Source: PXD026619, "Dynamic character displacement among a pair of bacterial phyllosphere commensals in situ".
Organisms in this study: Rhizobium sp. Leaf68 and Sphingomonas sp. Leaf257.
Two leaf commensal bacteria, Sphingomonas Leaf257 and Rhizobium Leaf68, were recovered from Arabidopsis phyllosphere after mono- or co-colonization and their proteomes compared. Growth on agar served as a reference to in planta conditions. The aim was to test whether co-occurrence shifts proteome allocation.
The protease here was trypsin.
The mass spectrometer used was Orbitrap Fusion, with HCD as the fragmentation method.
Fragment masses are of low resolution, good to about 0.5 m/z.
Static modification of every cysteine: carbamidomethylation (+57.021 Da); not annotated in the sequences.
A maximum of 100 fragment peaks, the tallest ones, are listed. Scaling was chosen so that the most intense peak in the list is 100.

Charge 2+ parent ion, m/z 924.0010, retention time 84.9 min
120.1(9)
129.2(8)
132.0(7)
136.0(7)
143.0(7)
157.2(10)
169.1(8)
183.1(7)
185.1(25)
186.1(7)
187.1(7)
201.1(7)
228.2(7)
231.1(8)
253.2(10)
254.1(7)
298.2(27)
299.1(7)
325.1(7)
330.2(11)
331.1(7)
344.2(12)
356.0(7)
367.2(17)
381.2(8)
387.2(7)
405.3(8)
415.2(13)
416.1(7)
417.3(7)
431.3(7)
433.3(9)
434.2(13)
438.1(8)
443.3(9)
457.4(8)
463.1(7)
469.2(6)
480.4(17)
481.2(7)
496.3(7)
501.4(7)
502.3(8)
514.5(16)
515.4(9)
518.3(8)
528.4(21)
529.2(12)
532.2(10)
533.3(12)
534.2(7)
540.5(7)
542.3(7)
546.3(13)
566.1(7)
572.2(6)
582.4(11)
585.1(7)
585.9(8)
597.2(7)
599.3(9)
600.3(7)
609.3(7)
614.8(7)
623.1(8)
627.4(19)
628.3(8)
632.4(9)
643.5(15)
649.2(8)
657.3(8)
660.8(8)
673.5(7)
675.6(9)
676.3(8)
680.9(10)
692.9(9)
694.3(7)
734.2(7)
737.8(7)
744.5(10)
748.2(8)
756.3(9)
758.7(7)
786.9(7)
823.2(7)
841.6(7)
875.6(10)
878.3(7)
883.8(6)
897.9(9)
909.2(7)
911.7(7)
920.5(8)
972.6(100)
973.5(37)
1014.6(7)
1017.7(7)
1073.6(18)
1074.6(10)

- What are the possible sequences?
  ALLFTVETPGGEVVGTTR
Est. probability: 0.99

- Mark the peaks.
  Imm-F: 120.1
a2 or y1-18: 157.2
b2: 185.1
b3: 298.2
y4: 434.2
a5: 518.3
b5-18 or y11-18(2+): 528.4
y5: 533.3
b5: 546.3
b6-18: 627.4
b6-18 M+1: 628.3
y6: 632.4
b8 or y9: 875.6
y10: 972.6
y10 M+1: 973.5
y11: 1073.6
y11 M+1: 1074.6

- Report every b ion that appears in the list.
  b2, b3 and b5.

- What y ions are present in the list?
  y4, y5, y6, y10 and y11.